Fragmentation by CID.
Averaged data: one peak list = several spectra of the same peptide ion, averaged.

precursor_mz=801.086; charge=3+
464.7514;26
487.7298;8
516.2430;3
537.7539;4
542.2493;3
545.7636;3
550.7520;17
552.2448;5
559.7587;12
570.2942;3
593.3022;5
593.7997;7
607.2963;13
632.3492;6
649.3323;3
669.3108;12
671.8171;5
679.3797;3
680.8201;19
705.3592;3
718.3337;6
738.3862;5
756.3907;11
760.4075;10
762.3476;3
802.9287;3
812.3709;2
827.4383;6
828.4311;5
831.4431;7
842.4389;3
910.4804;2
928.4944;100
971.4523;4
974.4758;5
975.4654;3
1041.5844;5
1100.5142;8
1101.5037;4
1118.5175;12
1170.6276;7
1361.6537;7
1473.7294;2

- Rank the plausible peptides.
  FALTHSVAM(ox)GSIEIPAQGSEVIK
ID confidence: 99%
Other possibilities: -

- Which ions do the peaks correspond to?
  464.75: y9²⁺, 487.73: b9²⁺, 516.24: b10²⁺, 550.75: b11-H2O²⁺, 559.76: b11²⁺, 570.29: b5, 607.30: b12-H2O²⁺, 632.35: y6, 671.82: b13-H2O²⁺, 680.82: b13²⁺, 738.39: b7-H2O, 756.39: b7, 760.41: y7, 827.44: b8, 828.43: b8 iso1, 831.44: y8, 910.48: y9-H2O, 928.49: y9, 1041.58: y10, 1100.51: b11-H2O, 1101.50: b11-H2O iso1, 1118.52: b11, 1170.63: y11, 1473.73: b14

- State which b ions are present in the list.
  b5, b7, b8, b9, b10, b11, b13 and b14.

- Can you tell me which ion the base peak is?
  The ion y9 accounts for m/z 928.4944: the last 9 residues (PAQGSEVIK), charge 1+.

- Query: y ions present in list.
  y6, y7, y8, y9, y10 and y11.

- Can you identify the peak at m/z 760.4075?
  m/z 760.4075, ion y7, the last 7 residues (QGSEVIK), charge 1+.